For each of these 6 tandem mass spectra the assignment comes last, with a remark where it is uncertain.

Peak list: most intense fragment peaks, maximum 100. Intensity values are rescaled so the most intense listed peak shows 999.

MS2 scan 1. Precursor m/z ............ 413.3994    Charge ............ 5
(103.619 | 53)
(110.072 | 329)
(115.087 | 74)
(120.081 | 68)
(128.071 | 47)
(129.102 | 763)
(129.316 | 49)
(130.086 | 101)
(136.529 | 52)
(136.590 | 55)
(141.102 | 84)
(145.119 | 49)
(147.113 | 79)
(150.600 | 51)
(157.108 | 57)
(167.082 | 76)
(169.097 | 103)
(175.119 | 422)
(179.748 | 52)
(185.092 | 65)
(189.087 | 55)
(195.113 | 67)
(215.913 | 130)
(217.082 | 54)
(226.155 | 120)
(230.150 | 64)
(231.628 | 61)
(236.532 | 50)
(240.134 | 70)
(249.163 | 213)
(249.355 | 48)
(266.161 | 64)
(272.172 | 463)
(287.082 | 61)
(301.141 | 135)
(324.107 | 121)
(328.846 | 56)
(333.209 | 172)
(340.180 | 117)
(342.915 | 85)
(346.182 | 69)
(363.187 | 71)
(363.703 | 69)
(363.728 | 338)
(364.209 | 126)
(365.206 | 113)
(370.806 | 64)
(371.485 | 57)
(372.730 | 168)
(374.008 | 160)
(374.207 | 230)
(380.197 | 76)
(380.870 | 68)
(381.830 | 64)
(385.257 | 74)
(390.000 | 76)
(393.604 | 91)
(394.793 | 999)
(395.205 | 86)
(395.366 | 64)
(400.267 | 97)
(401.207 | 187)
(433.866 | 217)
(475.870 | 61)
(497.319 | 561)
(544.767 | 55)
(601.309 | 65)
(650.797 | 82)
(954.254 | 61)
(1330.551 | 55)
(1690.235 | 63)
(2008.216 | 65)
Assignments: none made
Proposed sequence: unknown

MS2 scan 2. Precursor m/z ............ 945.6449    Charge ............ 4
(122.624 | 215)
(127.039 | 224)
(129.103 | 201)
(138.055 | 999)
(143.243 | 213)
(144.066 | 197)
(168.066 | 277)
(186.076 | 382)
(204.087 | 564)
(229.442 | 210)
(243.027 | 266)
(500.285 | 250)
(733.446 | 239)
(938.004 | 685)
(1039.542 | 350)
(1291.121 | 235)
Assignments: none made
Proposed sequence: no confident match

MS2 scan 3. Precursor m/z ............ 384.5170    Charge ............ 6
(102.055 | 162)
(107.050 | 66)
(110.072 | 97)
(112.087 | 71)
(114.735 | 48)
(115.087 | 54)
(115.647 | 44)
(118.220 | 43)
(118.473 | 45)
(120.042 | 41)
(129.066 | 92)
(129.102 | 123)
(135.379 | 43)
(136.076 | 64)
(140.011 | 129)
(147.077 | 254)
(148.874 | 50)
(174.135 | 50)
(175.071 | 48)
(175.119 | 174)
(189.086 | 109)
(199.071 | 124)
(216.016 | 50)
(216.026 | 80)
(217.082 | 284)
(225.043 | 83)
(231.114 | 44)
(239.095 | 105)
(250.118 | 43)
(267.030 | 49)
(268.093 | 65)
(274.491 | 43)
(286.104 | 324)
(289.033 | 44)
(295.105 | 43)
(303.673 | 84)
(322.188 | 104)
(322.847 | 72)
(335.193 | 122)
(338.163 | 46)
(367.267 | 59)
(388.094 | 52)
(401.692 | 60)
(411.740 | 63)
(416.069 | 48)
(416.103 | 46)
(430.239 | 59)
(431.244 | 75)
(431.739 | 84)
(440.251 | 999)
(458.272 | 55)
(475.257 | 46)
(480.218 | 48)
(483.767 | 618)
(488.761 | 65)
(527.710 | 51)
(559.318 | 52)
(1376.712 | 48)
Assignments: none made
Proposed sequence: no peptide assigned

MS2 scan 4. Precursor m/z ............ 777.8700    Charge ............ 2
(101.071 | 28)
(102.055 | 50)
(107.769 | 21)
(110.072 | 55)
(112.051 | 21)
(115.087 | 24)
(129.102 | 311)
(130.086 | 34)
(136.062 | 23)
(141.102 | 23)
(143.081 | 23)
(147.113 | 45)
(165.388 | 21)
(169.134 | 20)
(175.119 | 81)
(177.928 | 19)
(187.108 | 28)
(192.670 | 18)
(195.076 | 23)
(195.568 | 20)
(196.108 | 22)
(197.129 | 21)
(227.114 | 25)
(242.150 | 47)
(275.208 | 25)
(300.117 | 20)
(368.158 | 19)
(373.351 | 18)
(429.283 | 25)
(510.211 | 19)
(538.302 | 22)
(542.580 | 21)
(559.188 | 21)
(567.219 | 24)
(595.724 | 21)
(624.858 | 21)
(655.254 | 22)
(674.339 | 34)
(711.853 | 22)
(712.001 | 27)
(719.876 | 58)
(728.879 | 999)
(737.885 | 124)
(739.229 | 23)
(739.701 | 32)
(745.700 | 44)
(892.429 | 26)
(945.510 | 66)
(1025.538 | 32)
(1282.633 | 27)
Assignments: none made
Proposed sequence: no peptide assigned

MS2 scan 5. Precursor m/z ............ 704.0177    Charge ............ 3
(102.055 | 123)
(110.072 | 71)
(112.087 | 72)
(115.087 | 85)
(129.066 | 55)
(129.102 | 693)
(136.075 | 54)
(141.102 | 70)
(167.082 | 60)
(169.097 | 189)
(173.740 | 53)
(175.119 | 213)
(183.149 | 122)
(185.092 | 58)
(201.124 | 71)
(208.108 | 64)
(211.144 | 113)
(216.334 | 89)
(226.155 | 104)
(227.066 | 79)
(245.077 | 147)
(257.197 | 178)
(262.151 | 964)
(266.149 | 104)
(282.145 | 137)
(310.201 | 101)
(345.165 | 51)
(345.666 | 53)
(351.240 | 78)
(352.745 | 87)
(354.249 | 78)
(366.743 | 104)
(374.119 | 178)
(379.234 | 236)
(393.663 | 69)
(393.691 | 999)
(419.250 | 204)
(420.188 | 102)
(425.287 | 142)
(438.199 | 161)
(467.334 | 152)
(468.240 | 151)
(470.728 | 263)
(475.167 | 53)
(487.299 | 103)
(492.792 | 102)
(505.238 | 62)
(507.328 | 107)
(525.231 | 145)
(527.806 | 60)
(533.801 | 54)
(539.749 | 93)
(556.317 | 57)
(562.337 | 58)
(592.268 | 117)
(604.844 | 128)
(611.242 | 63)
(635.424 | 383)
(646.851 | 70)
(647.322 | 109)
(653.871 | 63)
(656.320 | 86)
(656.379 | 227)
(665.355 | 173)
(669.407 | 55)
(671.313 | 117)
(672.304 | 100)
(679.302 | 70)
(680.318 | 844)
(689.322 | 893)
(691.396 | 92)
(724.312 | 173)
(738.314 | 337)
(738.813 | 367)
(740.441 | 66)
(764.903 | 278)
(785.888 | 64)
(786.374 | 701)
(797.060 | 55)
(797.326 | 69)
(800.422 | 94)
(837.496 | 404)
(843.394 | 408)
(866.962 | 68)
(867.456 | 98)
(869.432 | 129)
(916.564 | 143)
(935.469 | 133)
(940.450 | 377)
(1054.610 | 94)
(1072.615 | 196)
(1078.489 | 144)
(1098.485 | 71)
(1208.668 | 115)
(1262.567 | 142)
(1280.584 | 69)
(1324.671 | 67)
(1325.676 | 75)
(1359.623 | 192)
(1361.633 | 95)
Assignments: 175.119 (y1 +R), 262.151 (y2 +S), 505.238 (y4 +QD), 592.268 (y5 +S), 689.322 (y6 +P), 345.165 (y6(2+)), 786.374 (y7 +P), 393.691 (y7(2+)), 843.394 (y8 +G), 940.450 (y9 +P), 470.728 (y9(2+)), 738.314 (y14(2+)), 257.197 (b2 +KK), 129.102 (b2(2+)), 354.249 (b3 +P), 425.287 (b4 +A), 635.424 (b6 +PL), 366.743 (b7(2+) +P), 916.564 (b9 +PS), 1324.671 (b13), 671.313 (y6-18), 1280.584 (y13-98), 1072.615 (b11-98), 141.102 (internal-PA-28), 167.082 (internal-PS-18), 169.097 (internal-PA), 183.149 (internal-PL-28), 185.092 (internal-PS), 211.144 (internal-PL), 226.155 (internal-KP), 266.149 (internal-PAP), 282.145 (internal-PPS), 379.234 (internal-PAPL), 525.231 (internal-PPSQD), 112.087 (Imm-R-17), 738.813 (y14(2+) M+1), 1325.676 (b13 M+1)
Proposed sequence: KKPAPLPPSSS[Phospho]PGPPSQDSR - 0.60 or KKPAPLPPSS[Phospho]SPGPPSQDSR - 0.35 or KKPAPLPPS[Phospho]SSPGPPSQDSR - 0.05
The fragments leave the site open.

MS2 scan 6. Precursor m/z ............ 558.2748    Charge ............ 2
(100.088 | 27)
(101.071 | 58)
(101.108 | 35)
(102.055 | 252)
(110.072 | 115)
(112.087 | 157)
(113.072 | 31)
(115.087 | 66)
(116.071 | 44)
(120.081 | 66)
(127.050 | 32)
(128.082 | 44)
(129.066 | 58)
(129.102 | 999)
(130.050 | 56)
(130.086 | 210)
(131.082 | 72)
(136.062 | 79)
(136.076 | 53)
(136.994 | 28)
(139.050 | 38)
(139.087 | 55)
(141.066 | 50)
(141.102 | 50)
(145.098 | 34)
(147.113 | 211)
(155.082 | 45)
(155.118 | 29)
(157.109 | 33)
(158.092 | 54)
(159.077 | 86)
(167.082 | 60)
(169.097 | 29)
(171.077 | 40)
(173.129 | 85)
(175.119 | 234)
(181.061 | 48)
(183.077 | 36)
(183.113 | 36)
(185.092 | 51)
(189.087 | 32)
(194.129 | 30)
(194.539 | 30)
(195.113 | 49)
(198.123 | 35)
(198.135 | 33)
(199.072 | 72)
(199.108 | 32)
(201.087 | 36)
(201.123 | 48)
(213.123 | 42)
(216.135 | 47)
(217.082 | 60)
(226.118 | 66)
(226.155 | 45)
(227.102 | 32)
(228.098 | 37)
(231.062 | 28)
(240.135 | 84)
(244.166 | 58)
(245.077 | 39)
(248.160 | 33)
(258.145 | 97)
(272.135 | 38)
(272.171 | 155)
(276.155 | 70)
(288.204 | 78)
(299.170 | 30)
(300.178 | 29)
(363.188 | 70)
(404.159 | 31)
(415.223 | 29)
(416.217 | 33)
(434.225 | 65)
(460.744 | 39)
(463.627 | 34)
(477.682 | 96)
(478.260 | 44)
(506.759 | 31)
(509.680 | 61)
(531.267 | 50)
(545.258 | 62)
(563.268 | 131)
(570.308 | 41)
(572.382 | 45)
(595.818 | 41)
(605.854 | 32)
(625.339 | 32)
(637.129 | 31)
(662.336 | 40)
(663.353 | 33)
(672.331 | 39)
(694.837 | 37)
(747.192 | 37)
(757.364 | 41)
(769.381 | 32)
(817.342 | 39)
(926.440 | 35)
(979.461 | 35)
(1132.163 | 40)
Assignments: none made
Proposed sequence: not identified

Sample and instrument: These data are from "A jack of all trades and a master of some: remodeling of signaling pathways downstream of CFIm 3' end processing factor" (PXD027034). Sampled organism(s): Homo sapiens. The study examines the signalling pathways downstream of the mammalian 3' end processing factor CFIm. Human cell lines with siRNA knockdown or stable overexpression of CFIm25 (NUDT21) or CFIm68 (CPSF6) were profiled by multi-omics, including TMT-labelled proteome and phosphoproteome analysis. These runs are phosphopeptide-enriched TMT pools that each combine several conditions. The mass spectrometer was Q Exactive HF.